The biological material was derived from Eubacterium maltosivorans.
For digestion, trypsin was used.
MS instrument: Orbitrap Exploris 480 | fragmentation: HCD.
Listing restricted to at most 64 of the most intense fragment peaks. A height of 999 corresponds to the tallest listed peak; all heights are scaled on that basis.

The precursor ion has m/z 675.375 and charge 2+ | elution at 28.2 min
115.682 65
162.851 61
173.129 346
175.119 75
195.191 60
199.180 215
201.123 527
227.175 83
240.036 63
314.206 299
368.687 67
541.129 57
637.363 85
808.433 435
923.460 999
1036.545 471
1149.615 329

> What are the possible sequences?
SILIDGNSLVYR - 99%

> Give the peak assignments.
173.129 a(2)+ | 175.119 y(1)+ | 199.180 int IL-CO | 201.123 b(2)+ | 227.175 int IL | 314.206 b(3)+ | 637.363 y(5)+ | 808.433 y(7)+ | 923.460 y(8)+ | 1036.545 y(9)+ | 1149.615 y(10)+

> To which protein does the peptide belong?
DNA polymerase I (polA, A0A4P9CBY3), residues 5 to 16.

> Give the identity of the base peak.
The m/z 923.460 peak is y(8)+, meaning the last 8 residues (DGNSLVYR), charge 1+.